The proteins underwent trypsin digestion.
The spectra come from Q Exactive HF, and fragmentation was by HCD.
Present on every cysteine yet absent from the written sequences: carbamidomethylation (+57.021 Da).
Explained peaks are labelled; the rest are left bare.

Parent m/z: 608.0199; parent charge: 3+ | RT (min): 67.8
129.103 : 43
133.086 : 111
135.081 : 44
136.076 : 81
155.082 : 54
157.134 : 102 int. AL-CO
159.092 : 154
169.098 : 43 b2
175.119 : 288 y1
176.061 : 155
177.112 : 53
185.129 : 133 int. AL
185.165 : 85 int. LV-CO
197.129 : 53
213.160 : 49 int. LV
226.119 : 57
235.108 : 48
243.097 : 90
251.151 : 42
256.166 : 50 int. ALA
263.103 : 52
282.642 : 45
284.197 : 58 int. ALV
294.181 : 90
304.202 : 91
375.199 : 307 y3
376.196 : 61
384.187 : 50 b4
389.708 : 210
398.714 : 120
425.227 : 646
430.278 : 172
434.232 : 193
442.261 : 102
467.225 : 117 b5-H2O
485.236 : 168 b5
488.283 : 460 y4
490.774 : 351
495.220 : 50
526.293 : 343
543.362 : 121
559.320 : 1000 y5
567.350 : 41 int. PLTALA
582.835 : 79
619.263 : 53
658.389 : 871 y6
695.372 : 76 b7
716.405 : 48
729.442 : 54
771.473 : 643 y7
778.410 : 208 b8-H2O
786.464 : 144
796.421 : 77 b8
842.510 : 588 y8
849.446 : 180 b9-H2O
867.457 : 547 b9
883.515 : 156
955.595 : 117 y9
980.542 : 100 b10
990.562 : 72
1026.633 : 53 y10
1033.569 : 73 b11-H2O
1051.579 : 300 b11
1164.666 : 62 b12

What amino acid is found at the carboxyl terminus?
Arginine, symbol R.

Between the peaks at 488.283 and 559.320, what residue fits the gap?
That is a gap of 71.037, so it matches alanine (A) (residue mass 71.037).

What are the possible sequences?
PASQTPLTALALVALAER
Probability: 99%

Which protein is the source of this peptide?
NADP-dependent succinate-semialdehyde dehydrogenase I (gabD3, Q0K100), residues 180 to 197.

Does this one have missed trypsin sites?
No missed cleavages.